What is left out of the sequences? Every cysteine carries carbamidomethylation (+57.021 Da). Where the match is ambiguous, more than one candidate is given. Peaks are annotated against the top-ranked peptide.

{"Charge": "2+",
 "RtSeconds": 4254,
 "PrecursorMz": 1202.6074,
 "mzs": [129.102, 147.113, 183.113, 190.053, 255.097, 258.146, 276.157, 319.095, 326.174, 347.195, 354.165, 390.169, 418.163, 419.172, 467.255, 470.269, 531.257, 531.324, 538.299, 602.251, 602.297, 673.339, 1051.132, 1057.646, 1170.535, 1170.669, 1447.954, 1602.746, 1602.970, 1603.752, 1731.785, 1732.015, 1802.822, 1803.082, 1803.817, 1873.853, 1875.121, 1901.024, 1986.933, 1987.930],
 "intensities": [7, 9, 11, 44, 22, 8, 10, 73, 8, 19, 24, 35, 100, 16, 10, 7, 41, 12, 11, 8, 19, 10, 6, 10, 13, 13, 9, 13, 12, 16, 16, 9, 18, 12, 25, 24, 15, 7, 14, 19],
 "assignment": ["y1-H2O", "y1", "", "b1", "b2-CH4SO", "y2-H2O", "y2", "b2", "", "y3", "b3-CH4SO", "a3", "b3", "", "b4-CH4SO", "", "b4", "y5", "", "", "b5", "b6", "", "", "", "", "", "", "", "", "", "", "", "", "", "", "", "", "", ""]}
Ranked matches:
  [Acetyl]-M[Oxidation]EVLAAETTSQQERLQAIAEK: fairly high, 90%
Monoisotopic mass: 2403.1952 Da
Error: +2.1 ppm
Intensity explained: 59%
Cleavages seen: 10 of 20
Protein match: Paralemmin-1 (PALM, O75781)
Species: Homo sapiens

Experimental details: In terms of species, the sample is from Homo sapiens. The sample: clinical group: histologically normal; time: adult; material: frontal cortex; extract: basic reversed-phase peptide fractionation; method: basic reversed-phase fractionation, LTQ Orbitrap Elite; fraction: 17. Proteolytic enzyme: trypsin. Fragmented using HCD.